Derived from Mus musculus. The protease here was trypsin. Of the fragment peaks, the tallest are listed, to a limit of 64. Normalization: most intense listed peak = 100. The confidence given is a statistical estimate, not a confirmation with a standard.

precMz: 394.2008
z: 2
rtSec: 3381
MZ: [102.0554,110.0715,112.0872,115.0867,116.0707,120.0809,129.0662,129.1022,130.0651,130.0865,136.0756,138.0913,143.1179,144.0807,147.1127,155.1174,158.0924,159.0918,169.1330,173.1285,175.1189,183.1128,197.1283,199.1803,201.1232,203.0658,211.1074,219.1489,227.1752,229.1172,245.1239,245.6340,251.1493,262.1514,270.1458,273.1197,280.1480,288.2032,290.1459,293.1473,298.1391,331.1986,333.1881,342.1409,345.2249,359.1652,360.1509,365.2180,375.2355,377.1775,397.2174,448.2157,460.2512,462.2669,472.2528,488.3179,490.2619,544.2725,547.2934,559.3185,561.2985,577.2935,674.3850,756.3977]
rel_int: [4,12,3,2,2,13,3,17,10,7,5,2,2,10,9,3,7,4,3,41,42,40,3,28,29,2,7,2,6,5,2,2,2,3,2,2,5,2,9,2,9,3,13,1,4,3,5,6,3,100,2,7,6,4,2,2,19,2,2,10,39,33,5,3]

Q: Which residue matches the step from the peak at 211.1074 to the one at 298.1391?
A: Measured gap 87.0317 versus residue mass 87.0320: a match to serine (S).

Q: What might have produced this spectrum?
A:
* (pyro)-QVSLSDR (near certain)

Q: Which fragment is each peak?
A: 377.18: y3; 175.12: y1; 173.13: int(SL-CO); 183.11: a2; 577.29: y5; 201.12: int(SL); 490.26: y4; 290.15: y2; 298.14: b3; 211.11: b2; 158.09: y1-NH3; 360.15: y3-NH3; 280.15: y5-H2O 2+; 112.09: imm R-NH3; 359.17: y3-H2O; 273.12: y2-NH3; 203.07: int(SD); 270.15: a3; 472.25: y4-H2O; 245.63: y4 2+

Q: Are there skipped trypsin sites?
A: None present.

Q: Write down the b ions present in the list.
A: b2 and b3.

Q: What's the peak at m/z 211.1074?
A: The ion b2 accounts for m/z 211.1074: the first 2 residues (QV), charge 1+.

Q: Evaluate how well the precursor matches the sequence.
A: Expected m/z 394.2009; deviation -0.2 ppm.